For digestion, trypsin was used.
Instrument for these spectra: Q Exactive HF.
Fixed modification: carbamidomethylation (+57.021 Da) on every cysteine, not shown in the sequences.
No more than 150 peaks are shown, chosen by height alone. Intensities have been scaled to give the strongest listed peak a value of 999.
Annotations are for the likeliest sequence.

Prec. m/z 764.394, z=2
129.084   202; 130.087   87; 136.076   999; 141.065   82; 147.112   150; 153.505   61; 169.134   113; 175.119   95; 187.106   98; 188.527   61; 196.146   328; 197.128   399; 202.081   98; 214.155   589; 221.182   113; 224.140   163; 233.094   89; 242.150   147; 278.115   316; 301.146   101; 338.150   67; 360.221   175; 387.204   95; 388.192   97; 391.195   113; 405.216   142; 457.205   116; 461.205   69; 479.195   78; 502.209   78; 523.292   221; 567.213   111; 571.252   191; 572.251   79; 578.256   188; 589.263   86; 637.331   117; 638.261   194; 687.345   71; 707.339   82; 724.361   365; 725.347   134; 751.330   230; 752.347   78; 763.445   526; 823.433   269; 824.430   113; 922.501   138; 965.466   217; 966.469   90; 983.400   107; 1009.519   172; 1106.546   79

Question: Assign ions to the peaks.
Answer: 147.11 y(1), 360.22 y(3), 523.29 y(4), 637.33 y(5), 724.36 y(6), 823.43 y(7), 922.50 y(8), 1009.52 y(9), 242.15 b(2), 405.22 b(3), 707.34 y(6)-NH3, 1106.55 y(10)-NH3, 224.14 b(2)-H2O, 387.20 b(3)-H2O, 388.19 b(3)-NH3, 589.26 b(5)-NH3, 687.35 b(6)-H2O, 214.16 a(2), 187.11 internal-SV, 202.08 internal-NS, 278.12 internal-YN, 391.20 internal-LYN, 136.08 immonium Y, 824.43 y(7) 13C

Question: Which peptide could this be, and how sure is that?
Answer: QLYNSVVSNYNVK
Posterior probability: 0.99
Other candidates: none close

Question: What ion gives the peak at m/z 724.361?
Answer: The annotation at m/z 724.361 is y(6), which stands for the last 6 residues (SNYNVK), charge 1+.

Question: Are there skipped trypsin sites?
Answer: No, none.